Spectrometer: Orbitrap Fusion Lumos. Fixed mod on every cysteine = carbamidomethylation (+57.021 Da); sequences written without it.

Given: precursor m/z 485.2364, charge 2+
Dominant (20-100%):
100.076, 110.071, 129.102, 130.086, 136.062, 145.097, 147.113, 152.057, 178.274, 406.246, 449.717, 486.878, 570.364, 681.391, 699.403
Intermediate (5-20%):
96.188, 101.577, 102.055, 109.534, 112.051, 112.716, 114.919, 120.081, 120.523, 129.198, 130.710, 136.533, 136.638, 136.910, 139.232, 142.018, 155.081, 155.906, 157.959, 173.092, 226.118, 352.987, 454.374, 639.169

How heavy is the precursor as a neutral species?
Taking the proton mass 1.00728 off the m/z and then multiplying by 2 gives 968.458 Da.

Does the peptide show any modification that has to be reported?
Modified: yes (phosphorylation on S4).

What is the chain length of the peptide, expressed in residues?
Peptide length = 8 residues.

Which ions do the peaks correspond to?
147.113 y1; 449.717 y7 2+; 173.092 b2; 129.102 y1-H2O; 130.086 y1-NH3; 570.364 y5-H3PO4; 699.403 y6-H3PO4; 155.081 b2-H2O; 145.097 a2; 102.055 E immonium

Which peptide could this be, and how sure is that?
ATES(+79.97)QIIK
Match confidence: 99%

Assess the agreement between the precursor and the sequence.
Calculated m/z 485.2363 implies an error of +0.3 ppm.

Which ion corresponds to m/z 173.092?
m/z 173.092 is assigned as b2, that is, the first 2 residues (AT), charge 1+.

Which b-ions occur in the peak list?
b2.